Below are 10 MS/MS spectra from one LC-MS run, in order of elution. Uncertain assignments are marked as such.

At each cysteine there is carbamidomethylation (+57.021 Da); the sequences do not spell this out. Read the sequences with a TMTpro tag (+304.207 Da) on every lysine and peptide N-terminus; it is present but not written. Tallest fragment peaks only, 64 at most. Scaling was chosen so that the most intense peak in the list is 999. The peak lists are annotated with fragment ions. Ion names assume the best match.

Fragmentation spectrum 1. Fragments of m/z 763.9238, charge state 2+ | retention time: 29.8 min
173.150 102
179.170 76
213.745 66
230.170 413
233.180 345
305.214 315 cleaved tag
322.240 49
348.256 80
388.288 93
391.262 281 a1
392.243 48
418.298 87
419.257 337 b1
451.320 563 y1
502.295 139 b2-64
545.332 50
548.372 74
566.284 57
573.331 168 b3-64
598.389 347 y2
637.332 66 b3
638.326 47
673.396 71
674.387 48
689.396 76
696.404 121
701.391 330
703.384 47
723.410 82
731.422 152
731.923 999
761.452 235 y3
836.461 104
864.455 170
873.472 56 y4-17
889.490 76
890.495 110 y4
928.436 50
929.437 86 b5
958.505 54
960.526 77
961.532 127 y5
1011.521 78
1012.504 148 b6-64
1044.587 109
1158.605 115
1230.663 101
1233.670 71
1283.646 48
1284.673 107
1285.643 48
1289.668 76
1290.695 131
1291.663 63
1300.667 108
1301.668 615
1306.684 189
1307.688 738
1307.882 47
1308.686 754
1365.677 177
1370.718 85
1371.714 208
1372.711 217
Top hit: NM[Oxidation]AQ[Deamidated]YFK [weak]; or NM[Oxidation]AQYFK via the M+1 peak [weak]

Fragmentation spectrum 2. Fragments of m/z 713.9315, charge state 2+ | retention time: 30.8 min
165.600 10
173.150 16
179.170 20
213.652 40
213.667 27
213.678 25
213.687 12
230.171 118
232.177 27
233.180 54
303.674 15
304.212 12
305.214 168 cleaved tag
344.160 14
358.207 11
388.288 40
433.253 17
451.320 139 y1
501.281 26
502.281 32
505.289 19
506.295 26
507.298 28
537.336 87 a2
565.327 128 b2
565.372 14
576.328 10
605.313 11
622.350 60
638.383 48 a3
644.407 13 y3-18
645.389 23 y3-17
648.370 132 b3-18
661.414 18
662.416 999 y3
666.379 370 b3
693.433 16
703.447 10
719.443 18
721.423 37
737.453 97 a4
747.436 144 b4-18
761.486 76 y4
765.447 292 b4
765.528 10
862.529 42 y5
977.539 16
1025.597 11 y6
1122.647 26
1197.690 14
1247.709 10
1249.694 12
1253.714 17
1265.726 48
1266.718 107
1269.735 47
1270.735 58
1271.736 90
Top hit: PYTVPNK [very strong]
Matched intensity: 69% | Order not fixed by the main ion series: P5-N6

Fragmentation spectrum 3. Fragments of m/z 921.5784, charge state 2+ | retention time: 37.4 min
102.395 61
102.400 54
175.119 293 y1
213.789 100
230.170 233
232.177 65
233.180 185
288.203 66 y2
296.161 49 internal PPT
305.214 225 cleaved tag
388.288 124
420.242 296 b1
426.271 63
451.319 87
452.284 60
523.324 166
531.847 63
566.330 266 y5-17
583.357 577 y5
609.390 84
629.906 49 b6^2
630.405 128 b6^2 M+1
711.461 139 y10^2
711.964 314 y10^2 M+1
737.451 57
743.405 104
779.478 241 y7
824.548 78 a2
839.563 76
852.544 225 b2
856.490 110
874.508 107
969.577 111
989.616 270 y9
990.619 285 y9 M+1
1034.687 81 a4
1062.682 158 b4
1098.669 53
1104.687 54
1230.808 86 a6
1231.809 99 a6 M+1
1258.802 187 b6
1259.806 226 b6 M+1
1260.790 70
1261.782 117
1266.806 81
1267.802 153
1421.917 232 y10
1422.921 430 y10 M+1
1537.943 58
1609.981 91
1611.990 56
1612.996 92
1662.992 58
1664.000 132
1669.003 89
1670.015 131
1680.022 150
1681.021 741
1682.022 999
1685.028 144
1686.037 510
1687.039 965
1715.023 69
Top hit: DKPLPVPPTLR via the M+1 peak [very strong]
Matched intensity: 43% | Order not fixed by the main ion series: P3-L4, P5-V6, P7-T9

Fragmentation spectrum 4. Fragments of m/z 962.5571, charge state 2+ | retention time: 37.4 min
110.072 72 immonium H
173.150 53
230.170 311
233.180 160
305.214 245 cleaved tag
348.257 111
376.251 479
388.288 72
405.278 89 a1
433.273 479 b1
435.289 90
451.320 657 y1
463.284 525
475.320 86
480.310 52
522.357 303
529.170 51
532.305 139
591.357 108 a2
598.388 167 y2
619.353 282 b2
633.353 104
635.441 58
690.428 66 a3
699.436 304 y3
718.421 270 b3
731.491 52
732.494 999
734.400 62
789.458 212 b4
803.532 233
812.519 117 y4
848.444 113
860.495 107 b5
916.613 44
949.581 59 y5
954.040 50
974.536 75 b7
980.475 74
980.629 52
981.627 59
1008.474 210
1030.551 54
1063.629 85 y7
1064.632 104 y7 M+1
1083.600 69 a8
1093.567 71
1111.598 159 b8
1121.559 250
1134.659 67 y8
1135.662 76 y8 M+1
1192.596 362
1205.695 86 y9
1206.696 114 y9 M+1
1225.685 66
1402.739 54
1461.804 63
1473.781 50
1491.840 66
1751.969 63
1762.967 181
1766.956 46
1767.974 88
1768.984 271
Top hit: QWVAAGGHITFK via the M+1 peak [very strong]
Matched intensity: 40% | Order not fixed by the main ion series: none

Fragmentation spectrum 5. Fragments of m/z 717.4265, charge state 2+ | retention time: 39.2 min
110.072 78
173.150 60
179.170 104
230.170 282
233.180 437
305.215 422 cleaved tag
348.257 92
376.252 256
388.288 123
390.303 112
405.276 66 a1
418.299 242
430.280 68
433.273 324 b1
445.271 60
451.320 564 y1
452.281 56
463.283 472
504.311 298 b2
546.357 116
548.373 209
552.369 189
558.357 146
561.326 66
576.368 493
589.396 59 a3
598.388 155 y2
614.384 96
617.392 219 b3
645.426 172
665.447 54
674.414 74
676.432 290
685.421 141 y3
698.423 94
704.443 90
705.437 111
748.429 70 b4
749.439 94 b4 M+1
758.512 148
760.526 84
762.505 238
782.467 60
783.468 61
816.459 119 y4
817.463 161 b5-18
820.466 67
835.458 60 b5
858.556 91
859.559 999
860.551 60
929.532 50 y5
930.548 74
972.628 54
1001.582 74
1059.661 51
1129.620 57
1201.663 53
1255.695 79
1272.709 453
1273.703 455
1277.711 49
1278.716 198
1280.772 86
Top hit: QAIMSFK via the M+1 peak [strong]; or AQIMAYK via the M+1 peak [very weak]
Matched intensity: 26% | Order not fixed by the main ion series: none

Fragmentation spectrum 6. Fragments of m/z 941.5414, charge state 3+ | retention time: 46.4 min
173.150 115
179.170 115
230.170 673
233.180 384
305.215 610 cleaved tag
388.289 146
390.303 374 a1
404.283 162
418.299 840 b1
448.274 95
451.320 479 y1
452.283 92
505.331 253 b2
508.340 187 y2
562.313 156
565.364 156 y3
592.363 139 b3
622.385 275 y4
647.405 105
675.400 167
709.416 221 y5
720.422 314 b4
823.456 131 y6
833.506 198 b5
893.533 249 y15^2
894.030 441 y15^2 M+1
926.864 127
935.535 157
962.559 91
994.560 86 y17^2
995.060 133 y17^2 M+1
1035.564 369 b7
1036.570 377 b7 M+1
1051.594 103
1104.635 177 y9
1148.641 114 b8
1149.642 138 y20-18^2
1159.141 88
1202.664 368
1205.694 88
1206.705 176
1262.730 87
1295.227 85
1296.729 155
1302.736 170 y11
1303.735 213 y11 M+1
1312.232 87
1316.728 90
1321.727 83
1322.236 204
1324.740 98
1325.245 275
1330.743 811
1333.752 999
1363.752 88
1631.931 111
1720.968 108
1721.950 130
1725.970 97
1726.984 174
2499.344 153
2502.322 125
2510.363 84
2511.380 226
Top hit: LSSQISDLLTRPTPALNSGGGK via the M+2 peak [very strong]
Matched intensity: 46% | Order not fixed by the main ion series: S6-D7, L9-R11, P12-T13, P14-L16

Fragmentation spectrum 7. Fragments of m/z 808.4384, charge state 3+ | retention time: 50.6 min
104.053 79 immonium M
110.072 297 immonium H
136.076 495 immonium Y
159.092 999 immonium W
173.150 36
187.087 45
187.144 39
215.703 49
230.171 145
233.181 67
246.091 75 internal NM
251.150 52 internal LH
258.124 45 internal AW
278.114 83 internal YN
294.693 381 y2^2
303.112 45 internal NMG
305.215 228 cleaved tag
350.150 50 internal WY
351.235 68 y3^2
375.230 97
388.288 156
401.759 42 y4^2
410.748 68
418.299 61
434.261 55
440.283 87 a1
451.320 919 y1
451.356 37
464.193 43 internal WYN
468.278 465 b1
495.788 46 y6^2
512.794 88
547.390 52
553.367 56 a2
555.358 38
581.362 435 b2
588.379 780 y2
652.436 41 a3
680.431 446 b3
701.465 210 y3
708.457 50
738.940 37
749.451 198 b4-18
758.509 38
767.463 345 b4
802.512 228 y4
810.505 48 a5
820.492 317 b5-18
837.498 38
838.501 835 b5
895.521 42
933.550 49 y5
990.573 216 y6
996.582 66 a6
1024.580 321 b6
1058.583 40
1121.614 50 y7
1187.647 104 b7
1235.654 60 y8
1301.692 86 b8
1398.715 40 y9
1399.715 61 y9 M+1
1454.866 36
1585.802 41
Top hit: YIVSAWYNMGMTLHK via the M+1 peak [very strong]
Matched intensity: 88% | Order not fixed by the main ion series: none

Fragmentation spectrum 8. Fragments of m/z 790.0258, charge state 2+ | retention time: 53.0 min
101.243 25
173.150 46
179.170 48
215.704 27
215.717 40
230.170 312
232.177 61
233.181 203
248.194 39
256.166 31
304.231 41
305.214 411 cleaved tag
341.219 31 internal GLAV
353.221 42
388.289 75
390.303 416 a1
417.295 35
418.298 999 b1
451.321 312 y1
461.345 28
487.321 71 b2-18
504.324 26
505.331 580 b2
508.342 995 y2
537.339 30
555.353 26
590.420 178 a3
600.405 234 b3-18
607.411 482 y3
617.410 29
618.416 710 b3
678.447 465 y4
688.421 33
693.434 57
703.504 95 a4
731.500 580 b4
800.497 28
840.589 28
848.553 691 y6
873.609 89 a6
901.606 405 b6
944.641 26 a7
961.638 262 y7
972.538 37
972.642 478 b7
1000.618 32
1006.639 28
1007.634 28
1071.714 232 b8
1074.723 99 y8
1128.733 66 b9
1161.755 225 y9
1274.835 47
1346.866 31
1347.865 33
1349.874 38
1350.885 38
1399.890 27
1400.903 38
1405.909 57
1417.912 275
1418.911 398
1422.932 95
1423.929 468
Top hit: ISLIGLAVGK [very strong]
Matched intensity: 75% | Termini: one end was not made by the enzyme | Order not fixed by the main ion series: G5-L6

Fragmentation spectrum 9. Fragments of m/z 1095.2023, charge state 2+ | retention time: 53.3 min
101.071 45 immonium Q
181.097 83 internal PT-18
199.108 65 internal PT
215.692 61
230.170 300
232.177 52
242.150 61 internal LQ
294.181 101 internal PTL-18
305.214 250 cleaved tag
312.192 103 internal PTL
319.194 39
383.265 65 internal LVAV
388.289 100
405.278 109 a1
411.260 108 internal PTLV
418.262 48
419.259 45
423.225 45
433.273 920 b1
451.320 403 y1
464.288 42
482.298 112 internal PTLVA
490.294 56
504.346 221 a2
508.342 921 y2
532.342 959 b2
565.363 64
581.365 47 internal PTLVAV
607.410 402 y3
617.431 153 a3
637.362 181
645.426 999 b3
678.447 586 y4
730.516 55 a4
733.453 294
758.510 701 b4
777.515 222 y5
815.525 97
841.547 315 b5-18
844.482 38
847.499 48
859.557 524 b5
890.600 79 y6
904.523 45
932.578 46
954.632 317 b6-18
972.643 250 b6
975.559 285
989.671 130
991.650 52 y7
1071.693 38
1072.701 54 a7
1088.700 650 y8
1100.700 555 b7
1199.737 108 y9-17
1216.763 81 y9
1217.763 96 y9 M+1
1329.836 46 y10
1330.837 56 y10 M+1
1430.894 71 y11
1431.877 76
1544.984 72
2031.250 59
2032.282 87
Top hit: QVILTLQPTLVAVGK via the M+1 peak [very strong]
Matched intensity: 82% | Order not fixed by the main ion series: none

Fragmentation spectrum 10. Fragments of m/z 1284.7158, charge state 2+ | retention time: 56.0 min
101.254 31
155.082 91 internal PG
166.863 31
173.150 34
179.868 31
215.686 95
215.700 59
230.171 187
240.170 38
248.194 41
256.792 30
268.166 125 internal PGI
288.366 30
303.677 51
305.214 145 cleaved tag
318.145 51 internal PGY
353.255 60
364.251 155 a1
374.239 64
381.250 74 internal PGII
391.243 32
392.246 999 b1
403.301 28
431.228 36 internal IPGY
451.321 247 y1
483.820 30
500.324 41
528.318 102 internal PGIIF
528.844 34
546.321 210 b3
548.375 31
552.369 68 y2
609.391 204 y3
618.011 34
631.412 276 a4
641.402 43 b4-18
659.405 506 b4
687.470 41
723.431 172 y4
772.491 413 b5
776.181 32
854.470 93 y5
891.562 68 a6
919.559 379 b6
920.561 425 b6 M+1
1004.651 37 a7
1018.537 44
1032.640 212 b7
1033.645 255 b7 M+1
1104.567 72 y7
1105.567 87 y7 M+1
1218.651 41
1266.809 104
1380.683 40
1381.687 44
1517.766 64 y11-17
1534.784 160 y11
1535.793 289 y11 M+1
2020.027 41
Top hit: SPGIIFIPGYLSYMNGTK via the M+2 peak [very strong]
Matched intensity: 81% | Order not fixed by the main ion series: P2-G3, P8-L11, S12-Y13

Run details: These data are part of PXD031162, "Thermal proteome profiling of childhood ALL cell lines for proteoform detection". Organism: Homo sapiens. The sample: material: cells; health: childhood B cell precursor acute lymphoblastic leukemia; extract: soluble protein after heat treatment; fraction: 56. Cleavage enzyme: trypsin. Note that the data were acquired on Q Exactive HF with HCD fragmentation.